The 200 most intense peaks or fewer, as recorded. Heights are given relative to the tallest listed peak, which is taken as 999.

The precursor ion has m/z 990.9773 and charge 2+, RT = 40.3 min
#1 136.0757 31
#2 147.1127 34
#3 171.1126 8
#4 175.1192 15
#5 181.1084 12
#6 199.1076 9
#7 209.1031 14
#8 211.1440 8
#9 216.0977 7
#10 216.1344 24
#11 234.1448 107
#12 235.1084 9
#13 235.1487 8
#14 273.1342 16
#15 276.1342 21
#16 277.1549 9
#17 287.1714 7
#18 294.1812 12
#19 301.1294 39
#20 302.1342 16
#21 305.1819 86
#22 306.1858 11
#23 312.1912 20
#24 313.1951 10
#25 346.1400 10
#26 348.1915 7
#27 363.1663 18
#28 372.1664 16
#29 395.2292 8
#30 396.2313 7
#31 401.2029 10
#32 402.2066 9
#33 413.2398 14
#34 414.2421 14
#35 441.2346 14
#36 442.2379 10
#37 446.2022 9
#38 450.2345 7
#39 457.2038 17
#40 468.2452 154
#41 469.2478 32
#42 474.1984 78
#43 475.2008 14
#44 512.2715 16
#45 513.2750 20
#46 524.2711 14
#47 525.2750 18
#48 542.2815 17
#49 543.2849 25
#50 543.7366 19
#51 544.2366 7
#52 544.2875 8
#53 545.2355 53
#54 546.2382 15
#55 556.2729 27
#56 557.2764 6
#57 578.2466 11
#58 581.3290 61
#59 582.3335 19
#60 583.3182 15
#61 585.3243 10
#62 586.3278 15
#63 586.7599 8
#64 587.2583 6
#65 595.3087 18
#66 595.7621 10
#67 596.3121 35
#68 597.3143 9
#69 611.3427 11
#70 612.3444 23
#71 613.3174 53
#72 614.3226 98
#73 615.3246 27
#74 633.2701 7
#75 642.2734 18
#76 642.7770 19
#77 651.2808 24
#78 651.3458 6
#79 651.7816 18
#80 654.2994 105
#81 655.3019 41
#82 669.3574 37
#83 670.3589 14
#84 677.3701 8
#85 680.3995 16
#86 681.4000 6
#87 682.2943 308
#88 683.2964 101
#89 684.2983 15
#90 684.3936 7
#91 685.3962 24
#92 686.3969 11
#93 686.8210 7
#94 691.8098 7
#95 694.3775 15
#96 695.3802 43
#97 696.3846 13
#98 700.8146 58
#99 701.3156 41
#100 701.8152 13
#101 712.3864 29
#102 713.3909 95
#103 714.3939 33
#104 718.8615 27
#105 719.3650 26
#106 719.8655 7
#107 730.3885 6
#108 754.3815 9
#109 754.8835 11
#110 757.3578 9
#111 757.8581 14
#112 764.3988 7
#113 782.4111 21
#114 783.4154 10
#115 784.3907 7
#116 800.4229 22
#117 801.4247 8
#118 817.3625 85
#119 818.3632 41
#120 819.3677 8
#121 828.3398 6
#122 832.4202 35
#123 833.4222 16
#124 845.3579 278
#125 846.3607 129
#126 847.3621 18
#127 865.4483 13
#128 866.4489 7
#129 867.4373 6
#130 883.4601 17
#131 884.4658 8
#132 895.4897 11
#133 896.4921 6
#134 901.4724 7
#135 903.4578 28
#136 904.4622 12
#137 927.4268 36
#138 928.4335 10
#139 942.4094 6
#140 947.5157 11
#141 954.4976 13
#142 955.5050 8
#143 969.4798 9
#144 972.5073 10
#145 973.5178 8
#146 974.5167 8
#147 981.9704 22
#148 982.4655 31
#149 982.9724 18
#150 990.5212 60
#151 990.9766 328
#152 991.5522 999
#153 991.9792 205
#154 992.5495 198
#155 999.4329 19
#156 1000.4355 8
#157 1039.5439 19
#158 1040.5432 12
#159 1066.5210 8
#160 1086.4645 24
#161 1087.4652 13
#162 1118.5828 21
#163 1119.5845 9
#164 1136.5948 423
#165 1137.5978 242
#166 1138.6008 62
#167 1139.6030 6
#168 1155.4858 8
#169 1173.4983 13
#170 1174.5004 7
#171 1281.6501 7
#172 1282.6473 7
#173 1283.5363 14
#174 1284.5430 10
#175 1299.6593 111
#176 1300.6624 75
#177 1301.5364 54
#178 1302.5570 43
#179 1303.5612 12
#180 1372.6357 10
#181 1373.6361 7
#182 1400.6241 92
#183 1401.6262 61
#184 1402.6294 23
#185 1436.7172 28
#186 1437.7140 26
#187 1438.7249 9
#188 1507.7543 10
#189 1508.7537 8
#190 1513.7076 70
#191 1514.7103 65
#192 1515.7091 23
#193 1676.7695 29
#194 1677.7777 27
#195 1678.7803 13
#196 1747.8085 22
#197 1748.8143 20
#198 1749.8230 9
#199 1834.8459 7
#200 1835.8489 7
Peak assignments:
1136.5948  y11
990.9766  precursor(2+)
682.2943  b6
845.3579  b7
1137.5978  y11 M+1
468.2452  y4
846.3607  b7 M+1
1299.6593  y12
234.1448  y2
654.2994  a6
683.2964  b6 M+1
1400.6241  b13
305.1819  y3
817.3625  a7
474.1984  b4
1300.6624  y12 M+1
1513.7076  b14
1514.7103  b14 M+1
1138.6008  y11 M+2
581.3290  y5
1401.6262  b13 M+1
700.8146  b13(2+)
545.2355  b5
655.3019  a6 M+1
701.3156  b13(2+) M+1
818.3632  a7 M+1
301.1294  internal HY
147.1127  y1
469.2478  y4 M+1
982.4655  precursor-17(2+)
136.0757  imm. Y
1676.7695  b15
1436.7172  y13
1677.7777  b15 M+1
556.2729  internal PGSSQV
718.8615  y13(2+)
1437.7140  y13 M+1
719.3650  y13(2+) M+1
216.1344  y2-18
651.2808  b12(2+)
1086.4645  b10
1515.7091  b14 M+2
1402.6294  b13 M+2
1747.8085  b16
981.9704  precursor-18(2+)
1118.5828  y11-18
276.1342  internal FQ
1748.8143  b16 M+1
642.7770  b12-18(2+) M+1
1039.5439  y10
582.3335  y5 M+1
543.7366  b10(2+)
999.4329  b9
651.7816  b12(2+) M+1
363.1663  internal SFQ
847.3621  b7 M+2
642.2734  b12-18(2+)
982.9724  precursor-17(2+) M+1
457.2038  internal PGSSQ
680.3995  y6
372.1664  internal AHY
273.1342  internal HY-28
302.1342  internal HY M+1
546.2382  b5 M+1
684.2983  b6 M+2
1283.5363  b12-18
209.1031  internal AH
475.2008  b4 M+1
757.8581  b14(2+) M+1
701.8152  b13(2+) M+2
1087.4652  b10 M+1
1678.7803  b15 M+2
1173.4983  b11
181.1084  internal AH-28
1040.5432  y10 M+1
306.1858  y3 M+1
578.2466  b11-18(2+)
895.4897  y8
754.8835  y14(2+) M+1
346.1400  b3
1284.5430  b12-18 M+1
1507.7543  y14
1372.6357  a13
1438.7249  y13 M+2
235.1084  internal SF
446.2022  a4
754.3815  y14(2+)
277.1549  internal IY
1119.5845  y11-18 M+1
757.3578  b14(2+)
1749.8230  b16 M+2
1155.4858  b11-18
235.1487  y2 M+1
1508.7537  y14 M+1
1000.4355  b9 M+1
819.3677  a7 M+2
1174.5004  b11 M+1
216.0977  internal SQ
1373.6361  a13 M+1
719.8655  y13(2+) M+2
348.1915  internal IYA
287.1714  y3-18
1835.8489  b17 M+1
450.2345  y4-18
544.2366  b10(2+) M+1
691.8098  b13-18(2+)
1834.8459  b17
1282.6473  y12-18 M+1
1281.6501  y12-18
557.2764  internal PGSSQV M+1
681.4000  y6 M+1
896.4921  y8 M+1
1139.6030  y11 M+3
942.4094  b8
Sequence: [Gln->pyro-Glu]-QSFQAHYPGSSQVIYASK (very high)
Mods: cyclisation to pyroglutamate on the N-terminus; Formula: C90H129N23O28; Calculated monoisotopic mass: 1979.9377 Da; Mass error: +1.2 ppm; Bonds covered: 15 of 17; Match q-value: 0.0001; Organism: Synechocystis sp.

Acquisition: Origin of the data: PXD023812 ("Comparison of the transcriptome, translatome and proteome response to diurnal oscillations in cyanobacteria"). This one is from Synechocystis sp. PCC 6803 substr. GT-I. Recorded for this sample: strain: PCC 6803 substrain GT-I; material: cells; medium: BG-11; setting: turbidostat photobioreactor, artificial day-night light regime, 7% CO2. The enzyme used for digestion was trypsin. Instrument used: Q Exactive HF. Fragmentation used: HCD.